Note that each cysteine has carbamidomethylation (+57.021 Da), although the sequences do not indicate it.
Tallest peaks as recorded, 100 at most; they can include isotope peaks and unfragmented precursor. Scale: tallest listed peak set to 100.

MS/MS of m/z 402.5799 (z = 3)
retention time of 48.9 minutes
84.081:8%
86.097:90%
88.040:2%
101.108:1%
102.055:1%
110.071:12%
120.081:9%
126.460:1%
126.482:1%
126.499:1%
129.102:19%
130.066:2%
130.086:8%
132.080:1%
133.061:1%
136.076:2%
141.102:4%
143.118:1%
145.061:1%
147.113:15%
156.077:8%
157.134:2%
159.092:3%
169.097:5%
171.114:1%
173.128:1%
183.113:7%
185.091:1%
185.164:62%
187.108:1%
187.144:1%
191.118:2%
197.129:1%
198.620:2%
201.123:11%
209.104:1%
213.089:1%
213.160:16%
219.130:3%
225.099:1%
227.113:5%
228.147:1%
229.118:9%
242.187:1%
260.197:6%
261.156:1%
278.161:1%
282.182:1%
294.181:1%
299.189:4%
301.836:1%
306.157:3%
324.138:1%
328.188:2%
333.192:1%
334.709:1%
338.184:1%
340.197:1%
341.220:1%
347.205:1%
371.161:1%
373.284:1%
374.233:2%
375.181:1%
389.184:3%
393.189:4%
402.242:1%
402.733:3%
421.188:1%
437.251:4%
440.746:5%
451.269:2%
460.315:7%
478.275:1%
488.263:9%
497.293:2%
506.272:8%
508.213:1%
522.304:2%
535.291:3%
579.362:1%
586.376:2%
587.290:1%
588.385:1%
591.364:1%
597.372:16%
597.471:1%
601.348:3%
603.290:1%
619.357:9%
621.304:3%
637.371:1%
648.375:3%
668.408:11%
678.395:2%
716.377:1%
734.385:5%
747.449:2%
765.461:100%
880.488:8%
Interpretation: LVLDPAHSILK [confident, 99%]
Monoisotopic mass: 1204.7180 Da
Precursor error: -0.1 ppm
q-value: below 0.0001
Protein match: Glutamine amidotransferase type-2 domain-containing protein (SMACR_03956, A0A8S9A494)
Position in protein: 18-28
Precursor neutral mass: 1204.718 Da
Peak identities:
765.461,y7
86.097,L/I immonium
185.164,a2
129.102,y1-H2O
213.160,b2
597.372,y5
147.113,y1
110.071,H immonium
668.408,y6
201.123,internal-SI
229.118,internal-LD
619.357,internal-PAHSIL
130.086,y1-NH3
880.488,y8
506.272,internal-PAHSI
84.081,K-NH3 immonium
183.113,internal-SI-H2O
460.315,y4
260.197,y2
440.746,y8²⁺
169.097,internal-PA
299.189,y5²⁺
393.189,internal-PAHS
141.102,internal-PA-CO
306.157,internal-PAH
374.233,y7-H2O²⁺
747.449,y7-H2O
497.293,y9²⁺
88.040,D immonium
451.269,internal-HSIL
328.188,internal-VLD
579.362,y5-H2O
373.284,y3
338.184,internal-HSI
209.104,internal-AH
185.091,internal-DP-CO
225.099,internal-HS
213.089,internal-DP
334.709,y6²⁺
173.128,internal-SI-CO
242.187,y2-H2O
187.144,y3²⁺
101.108,K immonium

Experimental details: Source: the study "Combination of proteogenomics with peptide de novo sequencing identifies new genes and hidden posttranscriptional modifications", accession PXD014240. The sample was sourced from Sordaria macrospora. Sample conditions: strain: R19027 (wild type); genotype: wild type; genome: PRJNA391581; material: mycelium; time: 7 days; medium: BMM liquid medium; method: trypsin digestion, pH 8. Digestion protease: trypsin.